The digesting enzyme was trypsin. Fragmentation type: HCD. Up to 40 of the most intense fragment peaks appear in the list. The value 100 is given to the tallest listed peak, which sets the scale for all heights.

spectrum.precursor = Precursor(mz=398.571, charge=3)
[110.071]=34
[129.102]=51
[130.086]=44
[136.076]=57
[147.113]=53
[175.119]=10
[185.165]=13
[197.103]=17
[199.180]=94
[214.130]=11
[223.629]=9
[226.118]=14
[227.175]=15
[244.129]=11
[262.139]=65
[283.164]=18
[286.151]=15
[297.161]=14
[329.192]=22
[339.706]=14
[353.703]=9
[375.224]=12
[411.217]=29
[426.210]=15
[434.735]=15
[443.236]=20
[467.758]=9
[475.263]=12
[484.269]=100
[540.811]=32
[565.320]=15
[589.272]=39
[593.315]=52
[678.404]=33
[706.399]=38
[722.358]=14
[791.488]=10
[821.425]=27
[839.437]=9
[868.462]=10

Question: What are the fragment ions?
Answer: 147.113 y1 +K, 262.139 y2 +D, 375.224 y3 +I, 868.462 y7, 434.735 y7²⁺, 484.269 y8²⁺ +V, 540.811 y9²⁺ +I, 227.175 b2 +LI, 129.102 y1-H2O, 130.086 y1-NH3, 244.129 y2-H2O, 475.263 y8-H2O²⁺, 199.180 a2, 286.151 RE internal, 110.071 immonium H

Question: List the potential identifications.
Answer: LIVAREHIDK
Match confidence: 99%
Competing matches: -

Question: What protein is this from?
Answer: Medium-chain specific acyl-CoA dehydrogenase, mitochondrial (ACADM, P11310), residues 409 to 418.

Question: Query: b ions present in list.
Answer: b2.

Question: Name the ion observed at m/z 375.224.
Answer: m/z 375.224 is due to y3, that is, the last 3 residues (IDK), charge 1+.